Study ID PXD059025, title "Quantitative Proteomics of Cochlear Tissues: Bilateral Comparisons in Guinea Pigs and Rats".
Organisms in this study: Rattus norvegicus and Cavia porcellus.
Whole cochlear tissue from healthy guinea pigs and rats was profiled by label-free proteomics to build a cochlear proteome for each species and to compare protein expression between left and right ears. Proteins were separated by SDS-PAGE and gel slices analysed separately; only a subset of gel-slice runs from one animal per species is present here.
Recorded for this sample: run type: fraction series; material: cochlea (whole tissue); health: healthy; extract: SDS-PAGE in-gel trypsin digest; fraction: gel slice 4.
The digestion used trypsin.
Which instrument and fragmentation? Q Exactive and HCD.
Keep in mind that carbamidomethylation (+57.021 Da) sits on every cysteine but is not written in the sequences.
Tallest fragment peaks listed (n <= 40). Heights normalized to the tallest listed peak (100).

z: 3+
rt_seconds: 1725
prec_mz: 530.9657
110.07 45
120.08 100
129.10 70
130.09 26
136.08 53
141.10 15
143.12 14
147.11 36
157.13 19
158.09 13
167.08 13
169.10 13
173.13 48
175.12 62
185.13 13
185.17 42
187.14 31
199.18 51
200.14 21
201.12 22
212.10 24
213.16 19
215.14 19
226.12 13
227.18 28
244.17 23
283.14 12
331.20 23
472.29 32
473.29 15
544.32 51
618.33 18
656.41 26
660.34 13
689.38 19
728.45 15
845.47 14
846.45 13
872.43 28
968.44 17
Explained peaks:
| m/z | ion |
|---|---|
| 147.11 | y1 |
| 660.34 | y6 |
| 872.43 | y8 |
| 227.18 | b2 |
| 129.10 | y1-H2O |
| 130.09 | y1-NH3 |
| 199.18 | a2 |
| 110.07 | imm H |
| 136.08 | imm Y |
Candidate: IILPAPNPDHVGGYK
Estimated probability: 90%
Elemental formula: C74H115N19O20 | Precursor mass error: +11.7 ppm | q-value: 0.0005 | Species: Cavia porcellus | Observed mass: 1589.875 Da | Order not fixed by the main ion series: L3-N7, P8-D9, H10-Y14